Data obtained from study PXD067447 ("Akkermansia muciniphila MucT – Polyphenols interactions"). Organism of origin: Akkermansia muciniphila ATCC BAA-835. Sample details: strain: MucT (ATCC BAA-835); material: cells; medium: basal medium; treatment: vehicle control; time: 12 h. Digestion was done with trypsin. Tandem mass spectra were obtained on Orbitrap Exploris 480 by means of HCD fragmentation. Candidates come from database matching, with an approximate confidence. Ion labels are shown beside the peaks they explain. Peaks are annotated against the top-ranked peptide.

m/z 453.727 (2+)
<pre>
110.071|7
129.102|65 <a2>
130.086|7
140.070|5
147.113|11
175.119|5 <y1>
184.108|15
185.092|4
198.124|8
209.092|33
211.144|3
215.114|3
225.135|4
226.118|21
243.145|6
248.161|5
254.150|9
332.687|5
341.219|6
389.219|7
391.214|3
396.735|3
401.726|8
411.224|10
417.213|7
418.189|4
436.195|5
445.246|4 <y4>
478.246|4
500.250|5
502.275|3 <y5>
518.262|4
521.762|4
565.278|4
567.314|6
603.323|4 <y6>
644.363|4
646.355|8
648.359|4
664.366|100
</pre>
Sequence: GVM(+15.99)TGAQAR
Confidence: 0.99
PTMs: oxidation on M3
Formula: C35H63N13O13S
Matched intensity: 19%
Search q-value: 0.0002
Protein match: Small ribosomal subunit protein uS8 (rpsH, B2UQM4)
Protein positions: 112-120
Organism: Akkermansia muciniphila
Order not shown by the fragments: G1-M3, A6-A8